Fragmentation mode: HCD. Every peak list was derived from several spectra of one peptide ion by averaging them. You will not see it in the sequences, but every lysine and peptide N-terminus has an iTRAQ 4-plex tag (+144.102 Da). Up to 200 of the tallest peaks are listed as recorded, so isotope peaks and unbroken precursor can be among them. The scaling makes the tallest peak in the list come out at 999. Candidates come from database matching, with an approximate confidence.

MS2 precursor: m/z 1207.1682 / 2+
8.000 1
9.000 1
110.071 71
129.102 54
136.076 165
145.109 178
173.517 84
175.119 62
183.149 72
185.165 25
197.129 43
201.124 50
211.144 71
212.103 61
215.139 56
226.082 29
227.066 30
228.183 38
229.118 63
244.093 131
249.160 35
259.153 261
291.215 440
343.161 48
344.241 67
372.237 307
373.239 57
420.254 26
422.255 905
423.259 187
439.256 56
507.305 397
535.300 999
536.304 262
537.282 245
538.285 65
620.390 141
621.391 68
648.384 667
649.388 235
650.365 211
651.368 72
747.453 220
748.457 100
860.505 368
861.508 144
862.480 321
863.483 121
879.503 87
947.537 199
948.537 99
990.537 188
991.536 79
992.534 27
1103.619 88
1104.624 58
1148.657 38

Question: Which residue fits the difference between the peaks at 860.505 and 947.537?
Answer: Gap of 87.032 observed, consistent with residue mass 87.032 for serine (S).

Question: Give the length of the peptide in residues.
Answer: 18 residues.

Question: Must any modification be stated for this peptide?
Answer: None.

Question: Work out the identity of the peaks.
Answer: 136.076 (immonium Y), 145.109 (tag ion), 183.149 (int. PI-CO), 201.124 (int. SL), 211.144 (int. PI), 229.118 (int. LD), 244.093 (int. DQ), 259.153 (b1), 291.215 (y1), 343.161 (int. VDQ), 344.241 (a2), 372.237 (b2), 373.239 (b2 13C), 422.255 (y2), 423.259 (y2 13C), 439.256 (int. PILD), 507.305 (a3), 535.300 (b3), 536.304 (b3 13C), 537.282 (y3), 538.285 (y3 13C), 620.390 (a4), 621.391 (a4 13C), 648.384 (b4), 649.388 (b4 13C), 650.365 (y4), 651.368 (y4 13C), 747.453 (b5), 748.457 (b5 13C), 860.505 (y6), 861.508 (y6 13C), 862.480 (b6), 863.483 (b6 13C), 947.537 (y7), 948.537 (y7 13C), 990.537 (b7), 991.536 (b7 13C), 992.534 (b7 13C2), 1103.619 (b8), 1104.624 (b8 13C)

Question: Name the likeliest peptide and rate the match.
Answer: NLYLVDQIYSLSPILDMK, confident